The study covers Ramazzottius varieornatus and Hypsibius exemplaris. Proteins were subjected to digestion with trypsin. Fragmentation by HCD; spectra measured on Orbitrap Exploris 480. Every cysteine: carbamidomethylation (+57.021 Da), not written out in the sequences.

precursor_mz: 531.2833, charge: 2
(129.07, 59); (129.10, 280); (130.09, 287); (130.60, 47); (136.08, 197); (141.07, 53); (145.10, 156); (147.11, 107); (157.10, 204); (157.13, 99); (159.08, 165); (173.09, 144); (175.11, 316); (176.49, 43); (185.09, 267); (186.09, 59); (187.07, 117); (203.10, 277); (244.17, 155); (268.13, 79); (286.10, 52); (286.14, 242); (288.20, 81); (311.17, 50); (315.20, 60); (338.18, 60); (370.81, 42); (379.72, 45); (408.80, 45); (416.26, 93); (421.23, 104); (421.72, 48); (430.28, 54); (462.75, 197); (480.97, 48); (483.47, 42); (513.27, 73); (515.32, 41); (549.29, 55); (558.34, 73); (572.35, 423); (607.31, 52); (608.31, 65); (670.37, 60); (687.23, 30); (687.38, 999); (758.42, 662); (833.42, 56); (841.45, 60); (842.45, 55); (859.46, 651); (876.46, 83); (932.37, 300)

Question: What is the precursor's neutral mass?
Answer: 1060.552 Da, the result of (m/z minus 1.00728) times 2.

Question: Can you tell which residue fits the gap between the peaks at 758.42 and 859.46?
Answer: Taking the difference yields 101.04, in agreement with threonine (T), residue mass 101.05.

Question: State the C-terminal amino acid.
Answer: Residue: arginine (R).

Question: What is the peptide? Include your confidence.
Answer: TTTAN[Deamidated]GVQIR
Est. probability: 99%

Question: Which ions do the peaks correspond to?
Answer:
| m/z | ion |
|---|---|
| 129.10 | internal GV-CO |
| 145.10 | internal TA-CO |
| 157.10 | internal GV |
| 159.08 | internal AN[Deamidated]-CO |
| 173.09 | internal TA |
| 175.11 | a2 |
| 185.09 | b2-H2O |
| 187.07 | internal AN[Deamidated] |
| 203.10 | b2 |
| 286.14 | b3-H2O |
| 288.20 | y2 |
| 379.72 | y7^2 |
| 416.26 | y3 |
| 421.23 | y8-H2O^2 |
| 421.72 | y8-NH3^2 |
| 515.32 | y4 |
| 572.35 | y5 |
| 687.38 | y6 |
| 758.42 | y7 |
| 841.45 | y8-H2O |
| 842.45 | y8-NH3 |
| 859.46 | y8 |

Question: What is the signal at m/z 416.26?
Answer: You are looking at y3 at m/z 416.26, which corresponds to the last 3 residues (QIR), charge 1+.

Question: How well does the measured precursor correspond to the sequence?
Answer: Computed m/z 531.2829, giving +0.7 ppm error.